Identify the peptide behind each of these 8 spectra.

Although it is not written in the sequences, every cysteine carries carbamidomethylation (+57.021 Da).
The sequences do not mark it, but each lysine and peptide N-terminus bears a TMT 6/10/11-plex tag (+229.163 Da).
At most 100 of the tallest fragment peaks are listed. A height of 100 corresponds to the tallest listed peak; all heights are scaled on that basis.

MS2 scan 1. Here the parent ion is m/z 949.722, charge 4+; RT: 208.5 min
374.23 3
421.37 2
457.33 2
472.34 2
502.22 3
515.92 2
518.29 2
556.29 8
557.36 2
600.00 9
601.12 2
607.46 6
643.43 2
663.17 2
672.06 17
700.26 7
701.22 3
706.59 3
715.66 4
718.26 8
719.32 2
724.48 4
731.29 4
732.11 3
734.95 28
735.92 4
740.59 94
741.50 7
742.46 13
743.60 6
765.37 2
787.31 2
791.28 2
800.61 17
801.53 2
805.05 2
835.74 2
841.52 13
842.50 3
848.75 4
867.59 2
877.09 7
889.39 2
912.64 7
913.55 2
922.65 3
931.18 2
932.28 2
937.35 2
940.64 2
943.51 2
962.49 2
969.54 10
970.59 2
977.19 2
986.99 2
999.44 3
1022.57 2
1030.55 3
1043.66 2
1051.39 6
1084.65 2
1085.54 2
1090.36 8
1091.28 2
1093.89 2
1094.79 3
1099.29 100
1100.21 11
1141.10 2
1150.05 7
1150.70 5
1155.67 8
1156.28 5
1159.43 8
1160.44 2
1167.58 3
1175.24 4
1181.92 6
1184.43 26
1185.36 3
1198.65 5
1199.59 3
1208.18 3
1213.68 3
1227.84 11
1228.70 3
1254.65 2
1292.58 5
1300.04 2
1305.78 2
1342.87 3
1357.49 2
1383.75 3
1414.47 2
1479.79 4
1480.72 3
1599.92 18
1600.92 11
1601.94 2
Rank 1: QVVSVVQDEESGLPFEAGSEPPSPASPDNVTELR (0.99)
Molecular formula: C161[13C]4H260N41[15N]O60
Measured neutral mass: 3794.859 Da
Interpreted peaks: y4 518.29 | y8 943.51 | y9 1030.55 | y11^2 600.00 | y14 1479.79 | y14^2 740.59 | y17^2 877.09 | y18^2 912.64 | y21^2 1099.29 | y22^2 1155.67 | y23^2 1184.43 | y24^2 1227.84 | b2 457.33 | b3 556.29 | b4 643.43 | b5 742.46 | b6 841.52 | b7 969.54 | b8 1084.65 | b9 1213.68 | b10^2 672.06 | b13 1599.92 | b13^2 800.61 | b17^2 1022.57 | b20^2 1159.43 | b25^2 1383.75 | b5-H2O 724.48 | b3 iso1 557.36 | b5 iso1 743.60 | b6 iso1 842.50 | b7 iso1 970.59 | b8 iso1 1085.54 | y14 iso1 1480.72 | b13 iso1 1600.92

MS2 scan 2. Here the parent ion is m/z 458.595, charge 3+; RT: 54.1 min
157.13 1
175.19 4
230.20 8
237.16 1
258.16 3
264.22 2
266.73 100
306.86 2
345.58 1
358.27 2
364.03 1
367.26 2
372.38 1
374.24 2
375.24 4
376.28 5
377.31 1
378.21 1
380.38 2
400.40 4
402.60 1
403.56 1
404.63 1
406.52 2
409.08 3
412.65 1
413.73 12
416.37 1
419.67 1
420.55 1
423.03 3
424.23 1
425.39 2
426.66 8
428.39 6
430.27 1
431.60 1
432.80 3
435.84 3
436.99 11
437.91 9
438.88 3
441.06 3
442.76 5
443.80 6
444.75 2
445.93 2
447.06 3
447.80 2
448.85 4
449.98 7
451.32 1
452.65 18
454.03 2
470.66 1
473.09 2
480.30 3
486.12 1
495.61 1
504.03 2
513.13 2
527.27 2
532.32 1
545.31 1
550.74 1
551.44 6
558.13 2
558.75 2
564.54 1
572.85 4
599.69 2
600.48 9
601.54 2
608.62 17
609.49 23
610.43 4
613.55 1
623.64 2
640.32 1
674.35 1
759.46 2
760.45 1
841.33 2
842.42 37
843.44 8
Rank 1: HCLSDKR (0.95)
Molecular formula: C52[13C]8H102N16[15N]2O16S
Measured neutral mass: 1372.763 Da
Interpreted peaks: y1 175.19 | y2^2 266.73 | b1 367.26 | b5 842.42 | b6^2 600.48 | precursor-H2O^3 452.65 | b5 iso1 843.44

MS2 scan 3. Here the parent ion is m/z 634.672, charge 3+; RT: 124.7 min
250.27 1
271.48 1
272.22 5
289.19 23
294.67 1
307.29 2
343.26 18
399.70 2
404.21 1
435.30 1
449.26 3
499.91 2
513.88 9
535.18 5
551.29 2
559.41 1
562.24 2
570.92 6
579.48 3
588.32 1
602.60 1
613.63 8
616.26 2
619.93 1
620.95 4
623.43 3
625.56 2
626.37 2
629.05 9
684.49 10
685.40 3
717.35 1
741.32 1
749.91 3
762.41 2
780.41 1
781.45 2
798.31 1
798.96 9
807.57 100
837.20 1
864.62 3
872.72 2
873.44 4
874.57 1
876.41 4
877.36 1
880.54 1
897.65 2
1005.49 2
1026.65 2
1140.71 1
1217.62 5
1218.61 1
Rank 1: IRADIVENQVMDNR (0.99)
Molecular formula: C76[13C]4H137N24[15N]O26S
Measured neutral mass: 1900.994 Da
Interpreted peaks: y2 289.19 | y4 535.18 | y7 876.41 | y8 1005.49 | y10 1217.62 | b1 343.26 | b5^2 399.70 | b6^2 449.26 | b7 1026.65 | b7^2 513.88 | b8 1140.71 | b8^2 570.92 | b10^2 684.49 | b11^2 749.91 | b12^2 807.57 | b13^2 864.62 | y2-NH3 272.22 | y5-H2O 616.26 | precursor-H2O^3 629.05 | y7 iso1 877.36 | y10 iso1 1218.61

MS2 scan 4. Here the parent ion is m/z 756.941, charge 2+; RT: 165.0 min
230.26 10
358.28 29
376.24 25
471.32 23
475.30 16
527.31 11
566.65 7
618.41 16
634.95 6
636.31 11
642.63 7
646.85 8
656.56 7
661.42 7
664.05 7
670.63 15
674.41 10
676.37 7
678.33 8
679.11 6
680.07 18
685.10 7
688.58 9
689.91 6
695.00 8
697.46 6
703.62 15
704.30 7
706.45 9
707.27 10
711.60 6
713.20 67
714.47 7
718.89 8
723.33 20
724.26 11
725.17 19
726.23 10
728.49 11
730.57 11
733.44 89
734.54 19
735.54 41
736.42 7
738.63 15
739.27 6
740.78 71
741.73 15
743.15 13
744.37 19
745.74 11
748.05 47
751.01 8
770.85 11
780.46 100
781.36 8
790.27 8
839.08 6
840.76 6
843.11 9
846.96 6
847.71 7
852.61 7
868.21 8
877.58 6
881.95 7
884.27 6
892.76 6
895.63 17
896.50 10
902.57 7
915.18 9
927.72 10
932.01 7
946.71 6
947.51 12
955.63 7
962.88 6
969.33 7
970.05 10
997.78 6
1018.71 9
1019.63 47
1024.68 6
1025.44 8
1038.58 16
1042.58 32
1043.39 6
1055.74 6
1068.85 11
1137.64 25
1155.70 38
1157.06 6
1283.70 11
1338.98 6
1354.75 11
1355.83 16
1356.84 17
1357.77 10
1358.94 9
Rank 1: QMFVM[+15.9949]RVK (0.99)
Molecular formula: C62[13C]8H119N15[15N]2O15S2
Measured neutral mass: 1511.867 Da
Interpreted peaks: y1 376.24 | y2 475.30 | y5 877.58 | y6 1024.68 | y7 1155.70 | b1 358.28 | b3 636.31 | b4 735.54 | b6 1038.58 | b7 1137.64 | b2-H2O 471.32 | b3-H2O 618.41 | precursor-H2O^2 748.05 | b4 iso1 736.42

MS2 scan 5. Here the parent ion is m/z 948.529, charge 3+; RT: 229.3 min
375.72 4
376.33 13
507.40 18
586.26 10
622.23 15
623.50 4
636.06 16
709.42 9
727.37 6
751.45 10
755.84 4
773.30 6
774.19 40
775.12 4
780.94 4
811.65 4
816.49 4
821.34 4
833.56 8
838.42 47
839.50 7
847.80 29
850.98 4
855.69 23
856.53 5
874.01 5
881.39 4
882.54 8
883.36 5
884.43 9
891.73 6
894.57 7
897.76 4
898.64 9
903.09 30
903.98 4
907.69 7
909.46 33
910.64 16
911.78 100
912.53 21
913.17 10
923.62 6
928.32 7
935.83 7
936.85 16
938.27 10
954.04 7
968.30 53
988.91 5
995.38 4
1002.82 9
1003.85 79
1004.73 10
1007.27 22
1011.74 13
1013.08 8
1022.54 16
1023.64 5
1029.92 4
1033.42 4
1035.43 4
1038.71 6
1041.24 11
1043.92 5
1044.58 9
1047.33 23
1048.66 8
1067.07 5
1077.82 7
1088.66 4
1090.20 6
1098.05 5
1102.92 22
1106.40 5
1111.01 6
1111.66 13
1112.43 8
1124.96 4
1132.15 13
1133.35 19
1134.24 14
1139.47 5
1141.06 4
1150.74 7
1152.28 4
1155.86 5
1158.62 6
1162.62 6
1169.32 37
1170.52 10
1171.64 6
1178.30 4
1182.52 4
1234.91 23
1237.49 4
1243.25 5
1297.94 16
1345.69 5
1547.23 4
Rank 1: IKELTQVFEFQLASEDMK (0.99)
Molecular formula: C121[13C]12H214N25[15N]3O37S
Measured neutral mass: 2842.565 Da
Interpreted peaks: y1 376.33 | y2 507.40 | y3 622.23 | y4 751.45 | y5 838.42 | y6 909.46 | y7 1022.54 | y8 1150.74 | b7^2 636.06 | b8^2 709.42 | b9^2 774.19 | b10^2 847.80 | b11^2 911.78 | b12^2 968.30 | b13^2 1003.85 | b14^2 1047.33 | b15^2 1111.66 | b16^2 1169.32 | b17^2 1234.91 | y5 iso1 839.50 | y6 iso1 910.64 | y7 iso1 1023.64

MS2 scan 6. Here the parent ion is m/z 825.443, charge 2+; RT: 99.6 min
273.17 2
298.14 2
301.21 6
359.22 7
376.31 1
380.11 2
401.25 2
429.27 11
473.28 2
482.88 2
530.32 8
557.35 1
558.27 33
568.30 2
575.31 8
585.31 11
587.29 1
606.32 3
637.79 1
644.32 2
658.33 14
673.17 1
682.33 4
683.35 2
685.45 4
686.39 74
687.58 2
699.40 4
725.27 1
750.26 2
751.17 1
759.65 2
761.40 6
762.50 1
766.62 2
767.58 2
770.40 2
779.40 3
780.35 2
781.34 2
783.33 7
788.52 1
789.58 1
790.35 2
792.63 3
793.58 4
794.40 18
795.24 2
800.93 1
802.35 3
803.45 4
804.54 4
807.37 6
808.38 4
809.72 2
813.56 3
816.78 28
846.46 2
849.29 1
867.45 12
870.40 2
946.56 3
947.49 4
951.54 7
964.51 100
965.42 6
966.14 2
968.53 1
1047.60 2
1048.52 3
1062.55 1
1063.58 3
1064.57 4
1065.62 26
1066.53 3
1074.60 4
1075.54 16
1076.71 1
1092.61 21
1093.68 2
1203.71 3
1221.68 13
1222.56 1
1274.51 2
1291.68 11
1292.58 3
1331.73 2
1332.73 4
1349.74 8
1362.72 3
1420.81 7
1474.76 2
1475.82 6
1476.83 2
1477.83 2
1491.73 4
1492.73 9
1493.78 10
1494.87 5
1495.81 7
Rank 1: AQEQPPANPEALR (0.99)
Molecular formula: C68[13C]4H117N20[15N]O23
Measured neutral mass: 1648.871 Da
Interpreted peaks: y3 359.22 | y5 585.31 | y6 699.40 | y8 867.45 | y9 964.51 | y10 1092.61 | y11 1221.68 | y12 1349.74 | b1 301.21 | b2 429.27 | b3 558.27 | b4 686.39 | b5 783.33 | b7 951.54 | b8 1065.62 | b10 1291.68 | b11 1362.72 | b12 1475.82 | y5-NH3 568.30 | y6-NH3 682.33 | y9-H2O 946.56 | y9-NH3 947.49 | y10-H2O 1074.60 | y10-NH3 1075.54 | y11-H2O 1203.71 | y12-NH3 1332.73 | b8-NH3 1048.52 | a1 273.17 | a3 530.32 | a4 658.33 | precursor-H2O^2 816.78 | y6-NH3 iso1 683.35 | b4 iso1 687.58 | y9 iso1 965.42 | b8 iso1 1066.53 | y10-NH3 iso1 1076.71 | y10 iso1 1093.68 | y11 iso1 1222.56 | b10 iso1 1292.58 | b12 iso1 1476.83

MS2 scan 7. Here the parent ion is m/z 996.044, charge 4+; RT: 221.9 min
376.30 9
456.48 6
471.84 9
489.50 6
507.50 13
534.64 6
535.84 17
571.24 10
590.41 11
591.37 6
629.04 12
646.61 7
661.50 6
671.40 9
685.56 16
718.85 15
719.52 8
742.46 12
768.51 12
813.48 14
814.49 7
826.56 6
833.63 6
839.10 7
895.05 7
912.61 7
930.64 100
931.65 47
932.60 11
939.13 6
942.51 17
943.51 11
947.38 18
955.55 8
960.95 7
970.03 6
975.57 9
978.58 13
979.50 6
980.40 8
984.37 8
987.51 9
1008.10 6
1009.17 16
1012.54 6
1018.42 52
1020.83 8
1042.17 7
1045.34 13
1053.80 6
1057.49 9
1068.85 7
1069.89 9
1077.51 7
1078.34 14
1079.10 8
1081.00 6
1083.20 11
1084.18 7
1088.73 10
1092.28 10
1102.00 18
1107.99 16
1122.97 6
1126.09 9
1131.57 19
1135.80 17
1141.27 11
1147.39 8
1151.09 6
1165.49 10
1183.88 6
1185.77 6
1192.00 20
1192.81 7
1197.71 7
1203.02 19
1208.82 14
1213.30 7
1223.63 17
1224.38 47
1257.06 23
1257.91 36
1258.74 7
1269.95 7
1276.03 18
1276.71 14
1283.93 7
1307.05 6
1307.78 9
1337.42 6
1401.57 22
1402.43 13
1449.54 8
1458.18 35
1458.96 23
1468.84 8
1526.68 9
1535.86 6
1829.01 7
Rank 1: EALQAAEAGADLVMLDNFKPEELHPTAATLK (0.99)
Molecular formula: C169[13C]12H293N40[15N]3O54S
Measured neutral mass: 3980.147 Da
Interpreted peaks: y1 376.30 | y2 489.50 | y3 590.41 | y4 661.50 | y6 833.63 | y7 930.64 | y12 1535.86 | y12^2 768.51 | y13^2 947.38 | y14^2 1020.83 | y15^2 1077.51 | y15^3 718.85 | y17^2 1192.00 | y19^2 1307.05 | y28^3 1147.39 | b4 671.40 | b5 742.46 | b6 813.48 | b7 942.51 | b8^2 507.50 | b11^2 629.04 | b12^2 685.56 | b13 1468.84 | b18^2 1045.34 | b19^2 1223.63 | b22^2 1401.57 | b23^2 1458.18 | b24^2 1526.68 | b27^3 1107.99 | b28^3 1131.57 | y7-H2O 912.61 | b6 iso1 814.49 | y7 iso1 931.65 | b7 iso1 943.51

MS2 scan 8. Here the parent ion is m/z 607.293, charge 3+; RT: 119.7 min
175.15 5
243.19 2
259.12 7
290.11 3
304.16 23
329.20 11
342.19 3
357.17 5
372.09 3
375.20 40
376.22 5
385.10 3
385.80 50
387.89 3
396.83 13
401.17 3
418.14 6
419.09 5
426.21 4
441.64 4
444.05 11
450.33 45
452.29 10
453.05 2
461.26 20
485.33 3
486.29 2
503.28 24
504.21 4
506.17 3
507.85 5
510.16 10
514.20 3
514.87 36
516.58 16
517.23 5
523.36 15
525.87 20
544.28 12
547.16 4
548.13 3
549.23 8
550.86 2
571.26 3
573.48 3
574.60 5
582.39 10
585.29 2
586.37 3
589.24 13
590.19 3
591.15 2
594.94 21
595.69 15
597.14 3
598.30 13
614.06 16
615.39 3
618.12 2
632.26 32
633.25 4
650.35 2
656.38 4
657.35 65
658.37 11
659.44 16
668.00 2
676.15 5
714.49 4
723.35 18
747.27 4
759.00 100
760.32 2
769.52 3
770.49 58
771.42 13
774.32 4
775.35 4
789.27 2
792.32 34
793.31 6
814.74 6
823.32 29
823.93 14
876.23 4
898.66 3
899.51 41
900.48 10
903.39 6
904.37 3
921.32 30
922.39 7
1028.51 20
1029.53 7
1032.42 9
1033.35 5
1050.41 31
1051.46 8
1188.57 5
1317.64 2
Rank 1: EANLLEECEQAER (0.99)
Molecular formula: C71[13C]4H123N20[15N]O29S
Measured neutral mass: 1818.857 Da
Interpreted peaks: y1 175.15 | y2 304.16 | y3 375.20 | y4 503.28 | y5 632.26 | y6 792.32 | y6^2 396.83 | y7 921.32 | y7^2 461.26 | y8 1050.41 | y8^2 525.87 | y9^2 582.39 | b3 544.28 | b4 657.35 | b4^2 329.20 | b5 770.49 | b5^2 385.80 | b6 899.51 | b6^2 450.33 | b7 1028.51 | b7^2 514.87 | b8 1188.57 | b8^2 594.94 | b9 1317.64 | b9^2 659.44 | b10^2 723.35 | b11^2 759.00 | b12^2 823.32 | y3-H2O 357.17 | y4-H2O 485.33 | y6-H2O 774.32 | y7-H2O 903.39 | y7-H2O^2 452.29 | y8-H2O 1032.42 | y3 iso1 376.22 | y4 iso1 504.21 | y5 iso1 633.25 | b4 iso1 658.37 | b5 iso1 771.42 | y6 iso1 793.31 | b6 iso1 900.48 | y7 iso1 922.39 | b7 iso1 1029.53 | y8 iso1 1051.46

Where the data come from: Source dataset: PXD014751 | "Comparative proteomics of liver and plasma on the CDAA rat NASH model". The sample is from Rattus norvegicus. Conditions of this sample: strain: Han Wistar (RjHan:WI); time: 12 weeks on diet; diet: CDAA and CSAA animals mixed in one TMT plex. Cleaved with trypsin. Acquisition: CID on Orbitrap Fusion Lumos. Fragment masses are of low resolution, good to about 0.5 m/z.